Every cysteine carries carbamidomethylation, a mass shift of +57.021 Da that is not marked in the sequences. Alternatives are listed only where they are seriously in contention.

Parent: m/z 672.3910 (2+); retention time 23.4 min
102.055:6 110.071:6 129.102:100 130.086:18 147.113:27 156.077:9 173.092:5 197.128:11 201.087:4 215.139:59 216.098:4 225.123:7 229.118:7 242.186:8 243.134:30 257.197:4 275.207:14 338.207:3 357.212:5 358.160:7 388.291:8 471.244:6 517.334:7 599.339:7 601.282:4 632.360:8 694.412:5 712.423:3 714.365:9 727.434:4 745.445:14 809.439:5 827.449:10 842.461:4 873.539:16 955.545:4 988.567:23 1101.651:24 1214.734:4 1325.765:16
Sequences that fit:
- ELLDKLDELKK (0.99)
PTMs: none | Monoisotopic mass: 1342.7708 Da | Error: -2.5 ppm | Matched intensity: 85% | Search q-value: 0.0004 | Source protein: 60S ribosomal protein L35, putative (PF3D7_1124900, Q8IIB4) | Residues: 16-26 | Species: Plasmodium falciparum
Peak annotations: 102.055 (a1); 129.102 (y1-H2O); 130.086 (y1-NH3); 147.113 (y1); 215.139 (a2); 225.123 (b2-H2O); 229.118 (int LD); 242.186 (int KL); 243.134 (b2); 257.197 (y2-H2O); 275.207 (y2); 338.207 (b3-H2O); 357.212 (int LDK); 358.160 (int LDE); 388.291 (y3); 471.244 (b4); 517.334 (y4); 599.339 (b5); 632.360 (y5); 694.412 (b6-H2O); 712.423 (b6); 727.434 (y6-H2O); 745.445 (y6); 809.439 (b7-H2O); 827.449 (b7); 873.539 (y7); 988.567 (y8); 1101.651 (y9); 1214.734 (y10)

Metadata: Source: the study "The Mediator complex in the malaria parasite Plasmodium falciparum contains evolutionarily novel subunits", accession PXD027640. Species of origin: Plasmodium falciparum 3D7. The study asks whether Plasmodium falciparum has a Mediator complex. It identifies interaction partners of the conserved Mediator subunit PfMed31 by co-immunoprecipitation of HA-tagged PfMed31 from parasites, followed by mass spectrometry. Only one pull-down run is deposited. Proteolytic enzyme: trypsin. What were the spectra measured on? Q Exactive.